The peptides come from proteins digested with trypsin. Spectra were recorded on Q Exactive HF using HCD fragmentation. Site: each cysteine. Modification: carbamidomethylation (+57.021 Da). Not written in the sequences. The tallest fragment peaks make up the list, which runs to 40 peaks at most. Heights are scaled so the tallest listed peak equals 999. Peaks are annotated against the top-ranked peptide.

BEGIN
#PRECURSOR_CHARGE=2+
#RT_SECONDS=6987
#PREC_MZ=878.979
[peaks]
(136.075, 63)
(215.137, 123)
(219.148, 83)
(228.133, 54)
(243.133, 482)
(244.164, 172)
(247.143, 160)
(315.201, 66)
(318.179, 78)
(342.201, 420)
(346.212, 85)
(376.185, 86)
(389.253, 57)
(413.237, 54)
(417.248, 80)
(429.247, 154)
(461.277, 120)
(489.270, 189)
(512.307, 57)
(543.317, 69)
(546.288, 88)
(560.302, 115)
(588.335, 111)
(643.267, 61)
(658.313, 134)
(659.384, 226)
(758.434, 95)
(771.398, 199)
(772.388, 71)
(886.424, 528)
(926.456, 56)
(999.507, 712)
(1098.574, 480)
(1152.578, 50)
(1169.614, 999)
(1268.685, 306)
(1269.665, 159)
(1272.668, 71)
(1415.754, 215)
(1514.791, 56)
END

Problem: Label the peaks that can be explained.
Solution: [(215.137, "a2"), (219.148, "int(VF-CO)"), (228.133, "int(IN)"), (243.133, "b2"), (244.164, "y2"), (247.143, "int(VF)"), (315.201, "y3"), (318.179, "int(FVA)"), (342.201, "b3"), (346.212, "int(VFV)"), (376.185, "int(EVF)"), (417.248, "int(VFVA)"), (429.247, "y4"), (461.277, "a4"), (489.270, "b4"), (588.335, "b5"), (658.313, "y6"), (771.398, "y7"), (886.424, "y8"), (999.507, "y9"), (1098.574, "y10"), (1152.578, "y11-NH3"), (1169.614, "y11"), (1268.685, "y12"), (1415.754, "y13")]

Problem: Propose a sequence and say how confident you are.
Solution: LEVFVAVLDINDNAPK
Estimated confidence: very strong

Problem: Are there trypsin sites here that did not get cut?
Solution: It has none.

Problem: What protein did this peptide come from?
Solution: Cadherin-related family member 5 (Cdhr5, Q8VHF2, Mus musculus), residues 111 to 126.